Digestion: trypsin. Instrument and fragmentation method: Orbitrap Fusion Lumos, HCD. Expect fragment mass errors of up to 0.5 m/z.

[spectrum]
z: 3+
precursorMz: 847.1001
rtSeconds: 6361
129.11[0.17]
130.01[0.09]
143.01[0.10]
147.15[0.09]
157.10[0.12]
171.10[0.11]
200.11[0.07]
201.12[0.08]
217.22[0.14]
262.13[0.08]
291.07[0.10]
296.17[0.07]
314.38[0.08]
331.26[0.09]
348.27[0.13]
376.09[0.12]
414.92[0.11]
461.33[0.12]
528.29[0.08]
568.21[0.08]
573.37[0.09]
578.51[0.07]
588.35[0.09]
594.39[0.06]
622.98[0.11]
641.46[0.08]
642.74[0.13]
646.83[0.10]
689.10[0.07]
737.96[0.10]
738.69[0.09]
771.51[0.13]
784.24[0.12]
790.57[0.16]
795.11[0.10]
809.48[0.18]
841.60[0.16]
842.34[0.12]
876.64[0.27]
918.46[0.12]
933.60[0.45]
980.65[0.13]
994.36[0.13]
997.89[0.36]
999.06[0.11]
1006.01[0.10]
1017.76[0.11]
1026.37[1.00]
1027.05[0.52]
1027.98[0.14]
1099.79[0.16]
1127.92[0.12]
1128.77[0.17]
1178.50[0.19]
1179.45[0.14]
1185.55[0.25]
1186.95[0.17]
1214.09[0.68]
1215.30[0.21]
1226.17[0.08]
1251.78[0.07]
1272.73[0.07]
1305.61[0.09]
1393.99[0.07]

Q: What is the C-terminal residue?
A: K, lysine.

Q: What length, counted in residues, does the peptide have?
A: It contains 24 residues.

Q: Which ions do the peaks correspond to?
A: 147.15 [y1 +K], 331.26 [y3 +AL], 795.11 [y14²⁺], 876.64 [y15²⁺ +Y], 997.89 [y17²⁺ +EI], 1026.37 [y18²⁺ +G], 1099.79 [y19²⁺ +F], 1127.92 [y20²⁺ +G], 1185.55 [y22²⁺ +GG], 790.57 [y22³⁺], 1214.09 [y23²⁺ +G], 809.48 [y23³⁺], 171.10 [b2 +IG], 129.11 [y1-H2O], 1272.73 [y11-NH3], 528.29 [b7-H2O], 200.11 [a3], 461.33 [a6], 143.01 [a2 or b4²⁺]

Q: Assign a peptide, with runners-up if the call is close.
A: IGGGGFGEIYDALDMLTRENVALK - 0.99